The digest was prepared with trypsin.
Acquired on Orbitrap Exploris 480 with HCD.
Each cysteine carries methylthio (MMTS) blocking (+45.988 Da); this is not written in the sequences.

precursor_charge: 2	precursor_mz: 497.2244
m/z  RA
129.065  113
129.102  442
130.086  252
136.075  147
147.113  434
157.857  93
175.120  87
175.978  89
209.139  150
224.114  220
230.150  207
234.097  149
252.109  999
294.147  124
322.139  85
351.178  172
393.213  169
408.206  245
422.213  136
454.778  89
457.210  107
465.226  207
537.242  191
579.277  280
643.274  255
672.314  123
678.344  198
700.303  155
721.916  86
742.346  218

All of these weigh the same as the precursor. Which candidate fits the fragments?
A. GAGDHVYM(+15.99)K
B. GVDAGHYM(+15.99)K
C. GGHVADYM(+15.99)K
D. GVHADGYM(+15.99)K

C, i.e. GGHVADYM(+15.99)K. b and y ion matches: 6 for A, 5 for B, 11 for C and 5 for D.

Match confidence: high
Fragment assignments: {"147.113": "y1", "294.147": "y2", "457.210": "y3", "643.274": "y5", "322.139": "y5 2+", "742.346": "y6", "252.109": "b3", "351.178": "b4", "422.213": "b5", "537.242": "b6", "700.303": "b7", "129.102": "y1-H2O", "130.086": "y1-NH3", "230.150": "y2-CH4SO", "393.213": "y3-CH4SO", "579.277": "y5-CH4SO", "678.344": "y6-CH4SO", "234.097": "b3-H2O", "224.114": "a3", "465.226": "precursor-CH4SO 2+", "136.075": "Y immonium"}